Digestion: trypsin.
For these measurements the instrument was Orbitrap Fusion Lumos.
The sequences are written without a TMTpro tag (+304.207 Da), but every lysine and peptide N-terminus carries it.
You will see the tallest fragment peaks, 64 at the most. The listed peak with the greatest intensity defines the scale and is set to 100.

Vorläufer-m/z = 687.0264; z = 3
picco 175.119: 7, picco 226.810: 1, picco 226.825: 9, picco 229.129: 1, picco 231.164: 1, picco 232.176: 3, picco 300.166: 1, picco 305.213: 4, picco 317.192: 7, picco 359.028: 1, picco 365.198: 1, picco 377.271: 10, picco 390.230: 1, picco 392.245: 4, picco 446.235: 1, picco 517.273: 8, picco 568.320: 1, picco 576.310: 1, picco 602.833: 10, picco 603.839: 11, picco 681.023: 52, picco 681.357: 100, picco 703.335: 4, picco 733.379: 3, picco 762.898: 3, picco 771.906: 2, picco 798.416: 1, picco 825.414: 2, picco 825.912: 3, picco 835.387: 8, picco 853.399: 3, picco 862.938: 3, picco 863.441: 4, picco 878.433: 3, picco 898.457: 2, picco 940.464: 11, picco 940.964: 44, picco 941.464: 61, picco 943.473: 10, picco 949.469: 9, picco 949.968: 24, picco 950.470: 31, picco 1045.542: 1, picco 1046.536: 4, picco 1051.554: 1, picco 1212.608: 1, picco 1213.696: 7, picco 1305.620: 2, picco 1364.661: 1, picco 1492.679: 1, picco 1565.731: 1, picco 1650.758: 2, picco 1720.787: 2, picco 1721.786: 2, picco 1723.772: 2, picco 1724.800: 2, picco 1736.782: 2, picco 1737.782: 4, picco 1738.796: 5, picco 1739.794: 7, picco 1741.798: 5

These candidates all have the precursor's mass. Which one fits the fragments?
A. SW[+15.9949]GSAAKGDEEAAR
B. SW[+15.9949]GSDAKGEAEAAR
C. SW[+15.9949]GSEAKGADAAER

Chosen: B (SW[+15.9949]GSDAKGEAEAAR). The b and y ion matches total 5 for A, 11 for B and 4 for C.

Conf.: 90%
What each peak is: 681.357 is prec-NH3+++ | 681.023 is prec-H2O+++ | 603.839 is y9++ | 835.387 is b5-H2O+ | 517.273 is y5+ | 175.119 is y1+ | 317.192 is y3+ | 703.335 is y7+ | 305.213 is whole tag | 863.441 is b11-H2O++ M+1 | 392.245 is b1+ | 853.399 is b5+ | 762.898 is b9-H2O++ | 733.379 is y12++ | 862.938 is b11-H2O++ | 825.912 is y13-H2O++ M+1 | 825.414 is y13-H2O++ | 898.457 is b12-H2O++ | 771.906 is b9++ | 798.416 is b10-H2O++ | 229.129 is y2-NH3+ | 568.320 is y8++ | 446.235 is y4+ | 576.310 is b2-H2O+ | 300.166 is y3-NH3+